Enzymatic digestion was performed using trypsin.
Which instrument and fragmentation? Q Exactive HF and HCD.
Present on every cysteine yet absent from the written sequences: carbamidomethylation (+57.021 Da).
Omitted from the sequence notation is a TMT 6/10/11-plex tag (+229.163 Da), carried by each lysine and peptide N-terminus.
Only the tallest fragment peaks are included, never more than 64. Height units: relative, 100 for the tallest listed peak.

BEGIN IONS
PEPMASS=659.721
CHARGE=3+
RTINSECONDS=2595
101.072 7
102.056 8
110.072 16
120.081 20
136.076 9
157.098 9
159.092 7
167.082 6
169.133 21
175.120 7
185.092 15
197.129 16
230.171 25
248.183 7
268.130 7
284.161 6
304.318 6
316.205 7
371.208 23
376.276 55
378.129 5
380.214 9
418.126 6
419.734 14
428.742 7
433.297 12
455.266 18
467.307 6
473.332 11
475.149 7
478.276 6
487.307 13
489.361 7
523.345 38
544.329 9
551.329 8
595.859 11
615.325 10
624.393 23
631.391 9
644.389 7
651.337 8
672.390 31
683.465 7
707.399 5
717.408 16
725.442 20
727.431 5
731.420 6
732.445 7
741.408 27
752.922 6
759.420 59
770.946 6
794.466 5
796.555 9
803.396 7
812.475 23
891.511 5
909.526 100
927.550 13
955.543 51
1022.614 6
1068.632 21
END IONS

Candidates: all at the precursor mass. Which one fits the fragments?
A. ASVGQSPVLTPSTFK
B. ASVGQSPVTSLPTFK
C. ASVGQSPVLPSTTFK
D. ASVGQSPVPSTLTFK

It is C, ASVGQSPVLPSTTFK. Compare the matched b and y ions: 13 for A, 10 for B, 15 for C and 10 for D.

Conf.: 0.99
Fragment matches:
101.072: imm. Q
120.081: imm. F
157.098: int(VG)
167.082: int(SP-H2O)
169.133: int(PV-CO)
185.092: int(SP)
197.129: int(PV)
230.171: tag ion
284.161: int(SPV)
376.276: y1
455.266: y6^2
487.307: b3
523.345: y2
544.329: b4
624.393: y3
644.389: a5
672.390: b5
717.408: y11^2
725.442: y4
741.408: b6-H2O
759.420: b6
794.466: y5-H2O
812.475: y5
891.511: y6-H2O
909.526: y6
927.550: a8
955.543: b8
1022.614: y7
1068.632: b9